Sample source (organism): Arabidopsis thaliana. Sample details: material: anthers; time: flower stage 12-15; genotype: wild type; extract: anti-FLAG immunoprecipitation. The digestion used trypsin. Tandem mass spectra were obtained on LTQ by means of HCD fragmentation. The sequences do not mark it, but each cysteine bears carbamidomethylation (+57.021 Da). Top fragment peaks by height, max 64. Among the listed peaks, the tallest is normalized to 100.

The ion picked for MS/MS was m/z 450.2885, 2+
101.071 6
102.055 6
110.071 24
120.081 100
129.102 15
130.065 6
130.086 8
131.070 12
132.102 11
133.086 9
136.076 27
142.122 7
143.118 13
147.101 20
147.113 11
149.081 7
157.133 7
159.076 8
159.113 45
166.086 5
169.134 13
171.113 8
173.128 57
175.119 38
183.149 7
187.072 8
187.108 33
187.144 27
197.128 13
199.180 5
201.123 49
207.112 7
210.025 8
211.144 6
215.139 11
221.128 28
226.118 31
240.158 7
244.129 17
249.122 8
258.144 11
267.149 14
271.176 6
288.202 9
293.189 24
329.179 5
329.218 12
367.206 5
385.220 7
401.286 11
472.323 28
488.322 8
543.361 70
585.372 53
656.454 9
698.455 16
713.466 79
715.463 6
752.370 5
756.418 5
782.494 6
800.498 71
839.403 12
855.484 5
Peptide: VSGLAALLR
Confidence in the match: confident, 99%
Mods: none
Elemental formula: C40H74N12O11
Theoretical neutral mass: 898.5600 Da
Error: +2.7 ppm
Share of listed intensity explained: 38%
Bond coverage: 8 of 8
Order taken from the database: none
Fragment annotation:
101.071 6 ?
102.055 6 ?
110.071 24 ?
120.081 100 ?
129.102 15 ?
130.065 6 ?
130.086 8 ?
131.070 12 ?
132.102 11 ?
133.086 9 ?
136.076 27 ?
142.122 7 ?
143.118 13 ?
147.101 20 ?
147.113 11 ?
149.081 7 ?
157.133 7 ?
159.076 8 ?
159.113 45 a2
166.086 5 ?
169.134 13 ?
171.113 8 ?
173.128 57 ?
175.119 38 y1
183.149 7 ?
187.072 8 ?
187.108 33 b2
187.144 27 ?
197.128 13 ?
199.180 5 ?
201.123 49 ?
207.112 7 ?
210.025 8 ?
211.144 6 ?
215.139 11 ?
221.128 28 ?
226.118 31 b3-H2O
240.158 7 ?
244.129 17 b3
249.122 8 ?
258.144 11 int. SGL
267.149 14 ?
271.176 6 y2-NH3
288.202 9 y2
293.189 24 ?
329.179 5 int. SGLA
329.218 12 ?
367.206 5 ?
385.220 7 ?
401.286 11 y3
472.323 28 y4
488.322 8 ?
543.361 70 y5
585.372 53 ?
656.454 9 ?
698.455 16 ?
713.466 79 y7
715.463 6 ?
752.370 5 ?
756.418 5 ?
782.494 6 y8-H2O
800.498 71 y8
839.403 12 ?
855.484 5 ?